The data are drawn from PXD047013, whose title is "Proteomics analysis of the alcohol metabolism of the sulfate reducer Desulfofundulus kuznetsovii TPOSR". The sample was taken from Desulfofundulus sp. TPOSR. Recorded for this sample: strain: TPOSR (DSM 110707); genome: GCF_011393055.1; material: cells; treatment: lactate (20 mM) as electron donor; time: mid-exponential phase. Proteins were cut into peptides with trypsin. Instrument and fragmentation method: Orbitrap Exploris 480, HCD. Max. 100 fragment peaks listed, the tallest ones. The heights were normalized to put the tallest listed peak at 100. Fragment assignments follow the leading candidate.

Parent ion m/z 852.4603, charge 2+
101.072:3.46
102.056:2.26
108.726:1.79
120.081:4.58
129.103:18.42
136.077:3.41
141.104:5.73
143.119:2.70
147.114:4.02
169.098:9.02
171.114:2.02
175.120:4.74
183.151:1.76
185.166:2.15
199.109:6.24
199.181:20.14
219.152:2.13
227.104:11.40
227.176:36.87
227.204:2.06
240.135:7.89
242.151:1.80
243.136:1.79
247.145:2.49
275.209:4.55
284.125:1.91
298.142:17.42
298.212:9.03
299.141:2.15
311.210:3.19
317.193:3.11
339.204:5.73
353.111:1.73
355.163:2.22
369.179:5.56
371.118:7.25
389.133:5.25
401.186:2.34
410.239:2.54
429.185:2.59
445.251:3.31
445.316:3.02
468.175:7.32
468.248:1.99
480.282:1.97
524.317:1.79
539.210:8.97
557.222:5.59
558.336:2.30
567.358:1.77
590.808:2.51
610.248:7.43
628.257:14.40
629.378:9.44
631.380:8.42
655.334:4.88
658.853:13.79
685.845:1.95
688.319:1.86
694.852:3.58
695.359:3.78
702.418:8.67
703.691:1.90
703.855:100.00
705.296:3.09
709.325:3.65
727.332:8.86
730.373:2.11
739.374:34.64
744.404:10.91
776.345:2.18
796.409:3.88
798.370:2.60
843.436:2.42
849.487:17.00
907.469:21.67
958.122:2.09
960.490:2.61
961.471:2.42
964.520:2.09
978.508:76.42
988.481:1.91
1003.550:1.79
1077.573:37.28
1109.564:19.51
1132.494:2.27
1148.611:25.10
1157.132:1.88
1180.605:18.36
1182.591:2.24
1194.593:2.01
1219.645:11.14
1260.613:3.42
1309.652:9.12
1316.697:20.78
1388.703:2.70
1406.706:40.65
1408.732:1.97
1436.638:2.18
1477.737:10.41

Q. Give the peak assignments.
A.
- imm(E), 102.056
- imm(F), 120.081
- y1-H2O, 129.103
- AP-CO internal, 141.104
- GL-CO internal, 143.119
- y1, 147.114
- AP internal, 169.098
- GL internal, 171.114
- PE-CO internal, 199.109
- a2, 199.181
- PE internal, 227.104
- b2, 227.176
- y2, 275.209
- APE internal, 298.142
- b3, 298.212
- APEA internal, 369.179
- PEAM internal, 429.185
- y4, 445.316
- y11 2+, 590.808
- y6, 631.380
- y12 2+, 655.334
- y13-H2O 2+, 694.852
- y13-H2O 2+ isotope, 695.359
- y7, 702.418
- y13 2+, 703.855
- PEAMEF internal, 705.296
- y14-H2O 2+, 730.373
- y14 2+, 739.374
- y8, 849.487
- y10, 1109.564
- y11, 1180.605
- y12, 1309.652
- y13-H2O, 1388.703
- y13, 1406.706
- y14, 1477.737

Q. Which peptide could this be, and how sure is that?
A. LLAPEAMEFAGEGLKK
Confidence: 99%
Alternatives: n/a

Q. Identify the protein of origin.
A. Carbon monoxide dehydrogenase (SAMN02745219_00985, A0A1M6DNM0, Desulfofundulus thermosubterraneus), residues 508 to 523.

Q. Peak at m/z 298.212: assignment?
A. The peak at m/z 298.212 belongs to b3, i.e. the first 3 residues (LLA), charge 1+.

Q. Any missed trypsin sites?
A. missed=1; after K15.

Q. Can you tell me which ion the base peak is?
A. Assignment for m/z 703.855: y13 2+, i.e. the last 13 residues (PEAMEFAGEGLKK), charge 2+.